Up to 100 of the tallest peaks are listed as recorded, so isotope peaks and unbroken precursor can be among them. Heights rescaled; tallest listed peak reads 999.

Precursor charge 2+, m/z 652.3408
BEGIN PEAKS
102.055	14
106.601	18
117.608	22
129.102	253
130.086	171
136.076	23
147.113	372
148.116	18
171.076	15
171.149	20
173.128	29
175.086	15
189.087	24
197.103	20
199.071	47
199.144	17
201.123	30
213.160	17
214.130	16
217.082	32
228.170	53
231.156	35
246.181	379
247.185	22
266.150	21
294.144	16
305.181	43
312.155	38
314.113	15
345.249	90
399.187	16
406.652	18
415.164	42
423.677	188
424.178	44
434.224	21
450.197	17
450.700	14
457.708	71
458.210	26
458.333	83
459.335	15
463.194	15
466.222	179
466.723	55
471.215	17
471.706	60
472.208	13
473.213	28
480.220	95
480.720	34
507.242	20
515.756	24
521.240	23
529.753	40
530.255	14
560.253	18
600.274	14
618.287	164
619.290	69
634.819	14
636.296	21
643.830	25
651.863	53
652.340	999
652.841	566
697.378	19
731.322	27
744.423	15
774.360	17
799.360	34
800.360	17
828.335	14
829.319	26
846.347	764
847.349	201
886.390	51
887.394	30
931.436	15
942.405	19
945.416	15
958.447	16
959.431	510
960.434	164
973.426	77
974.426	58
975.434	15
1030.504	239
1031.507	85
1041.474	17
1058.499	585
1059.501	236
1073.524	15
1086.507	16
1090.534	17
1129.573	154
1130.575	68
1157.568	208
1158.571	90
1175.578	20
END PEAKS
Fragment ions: y1 +K (147.113), y2 +V (246.181), y3 +V (345.249), y4 +I (458.333), y7 +GND (744.423), b2 +GR (214.130), b4 +W[Dioxidation]Q (560.253), b6 +GN (731.322), b7 +D (846.347), b7^2 (423.677), b8 +I (959.431), b8^2 (480.220), b9 +V (1058.499), b9^2 (529.753), b10 +V (1157.568), y1-H2O (129.102), y1-NH3 (130.086), y2-H2O (228.170), y9-NH3 (1073.524), b2-NH3 (197.103), b7-H2O (828.335), b7-NH3 (829.319), b8-NH3 (942.405), b8-H2O^2 (471.215), b8-NH3^2 (471.706), b9-NH3 (1041.474), b9-NH3^2 (521.240), a8 (931.436), a9 (1030.504), a10 (1129.573), parent-NH3^2 (643.830), parent^2 (652.340), int(VV-CO) (171.149), int(VV) (199.144), int(IV) (213.160), y1 iso1 (148.116), y2 iso1 (247.185), b7^2 iso1 (424.178), y4 iso1 (459.335), b8-NH3^2 iso1 (472.208), b8^2 iso1 (480.720), b9^2 iso1 (530.255), parent^2 iso1 (652.841), b7 iso1 (847.349), b8 iso1 (960.434), a9 iso1 (1031.507), b9 iso1 (1059.501), a10 iso1 (1130.575), b10 iso1 (1158.571)
Candidate sequences:
1) GRW[Dioxidation]QGNDIVVK (0.90)
Mods: dioxidation on W3
Calculated monoisotopic mass: 1302.6680 Da
Bond coverage: 7 of 10
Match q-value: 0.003
Protein's organism: Homo sapiens
Measured neutral mass: 1302.667 Da

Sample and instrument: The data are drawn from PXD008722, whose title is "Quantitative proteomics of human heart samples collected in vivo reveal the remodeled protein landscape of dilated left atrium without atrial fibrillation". The specimen is from Homo sapiens. Sample conditions: material: right atrium biopsy; clinical group: mitral valve regurgitation; fraction: 8. The digesting enzyme was trypsin. Instrument: Q Exactive (fragmentation by HCD).